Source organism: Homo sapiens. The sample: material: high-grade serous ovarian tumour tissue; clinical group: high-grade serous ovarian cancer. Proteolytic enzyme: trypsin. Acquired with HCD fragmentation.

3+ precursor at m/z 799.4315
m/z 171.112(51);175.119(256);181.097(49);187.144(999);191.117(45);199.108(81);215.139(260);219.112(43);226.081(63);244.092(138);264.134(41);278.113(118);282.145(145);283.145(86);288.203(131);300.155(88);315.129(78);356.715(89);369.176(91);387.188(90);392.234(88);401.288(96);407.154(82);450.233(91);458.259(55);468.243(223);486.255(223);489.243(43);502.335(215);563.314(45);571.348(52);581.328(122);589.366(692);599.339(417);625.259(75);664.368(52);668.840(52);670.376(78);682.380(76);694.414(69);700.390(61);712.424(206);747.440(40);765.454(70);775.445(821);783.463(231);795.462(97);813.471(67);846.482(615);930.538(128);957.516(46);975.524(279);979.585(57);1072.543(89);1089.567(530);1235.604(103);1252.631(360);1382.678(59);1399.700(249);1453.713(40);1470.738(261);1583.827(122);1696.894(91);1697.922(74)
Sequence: TLPTTSVIIAFYNEAWSTLLR (99%)
PTMs: none
Mass error: -2.5 ppm
Explained intensity: 80%
Backbone bonds with an ion: 15 of 20
Protein match: Polypeptide N-acetylgalactosaminyltransferase 4 (GALNT4, Q8N4A0)
Residues: 133-153
Organism: Homo sapiens
Order taken from the database: T1-L2, P3-V7
Marked peaks:
a_2 187.144
y_6 775.445
y_5 589.366
y_7 846.482
y_9 1089.567
int(PTTSVI) 599.339
y_10 1252.631
y_8 975.524
y_12 1470.738
b_2 215.139
y_1 175.119
y_11 1399.700
int(PTTSV) 486.255
y_4 502.335
int(PTT-H2O) 282.145
int(NE) 244.092
y_2 288.203
y_13 1583.827
int(YN) 278.113
y_10-NH3 1235.604
b_8-H2O 795.462
y_3 401.288
y_14 1696.894
int(PTTS) 387.188
y_9-NH3 1072.543
int(PTT) 300.155
int(YNE) 407.154
int(PT) 199.108
int(NEA) 315.129
b_7-H2O 682.380
b_8 813.471
int(NE-H2O) 226.081
b_7 700.390
y_11-NH3 1382.678
b_10-H2O 979.585
int(PT-CO) 171.112
int(PT-H2O) 181.097
y_8-H2O 957.516
int(AF-CO) 191.117
int(AF) 219.112
y_12-NH3 1453.713